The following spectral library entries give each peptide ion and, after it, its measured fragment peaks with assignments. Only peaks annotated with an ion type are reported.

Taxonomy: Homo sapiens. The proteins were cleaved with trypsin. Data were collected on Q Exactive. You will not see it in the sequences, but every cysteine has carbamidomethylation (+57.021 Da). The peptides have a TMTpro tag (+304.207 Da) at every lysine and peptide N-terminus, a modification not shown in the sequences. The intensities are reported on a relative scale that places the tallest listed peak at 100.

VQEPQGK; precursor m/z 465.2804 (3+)
> m=305.214 h=13 = tag ion
> m=367.229 h=6 = y4²⁺
> m=376.285 h=11 = a1
> m=404.282 h=59 = b1
> m=451.323 h=23 = y1
> m=508.340 h=96 = y2
> m=532.341 h=50 = b2
> m=619.372 h=32 = y3-NH3
> m=633.388 h=17 = a3
> m=636.399 h=20 = y3
> m=661.383 h=100 = b3
> m=733.453 h=16 = y4
How sure: high

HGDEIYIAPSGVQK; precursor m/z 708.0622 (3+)
> m=305.212 h=7 = tag ion
> m=341.179 h=8 = int PSGV
> m=348.190 h=1 = int YIA
> m=372.184 h=5 = b4²⁺
> m=428.726 h=7 = b5²⁺
> m=442.271 h=4 = b1
> m=451.317 h=41 = y1
> m=460.278 h=8 = y6²⁺
> m=469.237 h=3 = int PSGVQ
> m=499.291 h=2 = b2
> m=510.256 h=8 = b6²⁺
> m=562.347 h=10 = y2-NH3
> m=579.375 h=33 = y2
> m=614.318 h=4 = b3
> m=678.443 h=6 = y3
> m=735.465 h=17 = y4
> m=743.360 h=18 = b4
> m=822.495 h=13 = y5
> m=828.447 h=5 = a5
> m=856.444 h=34 = b5
> m=919.548 h=100 = y6
> m=990.584 h=17 = y7
> m=1019.507 h=30 = b6
> m=1132.590 h=24 = b7
> m=1203.625 h=48 = b8
How sure: high

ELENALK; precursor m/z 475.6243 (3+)
> m=305.213 h=7 = tag ion
> m=434.255 h=26 = b1
> m=451.315 h=100 = y1
> m=529.329 h=5 = b2-H2O
> m=547.340 h=32 = b2
> m=564.402 h=42 = y2
> m=635.438 h=5 = y3
> m=676.381 h=44 = b3
> m=790.423 h=35 = b4
> m=861.461 h=28 = b5
How sure: high

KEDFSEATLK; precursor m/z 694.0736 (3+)
> m=305.213 h=14 = tag ion
> m=451.320 h=100 = y1
> m=491.297 h=16 = b3²⁺
> m=564.401 h=21 = y2
> m=665.448 h=34 = y3
> m=736.486 h=26 = y4
> m=865.531 h=10 = y5
> m=952.564 h=28 = y6
> m=1099.631 h=62 = y7
How sure: high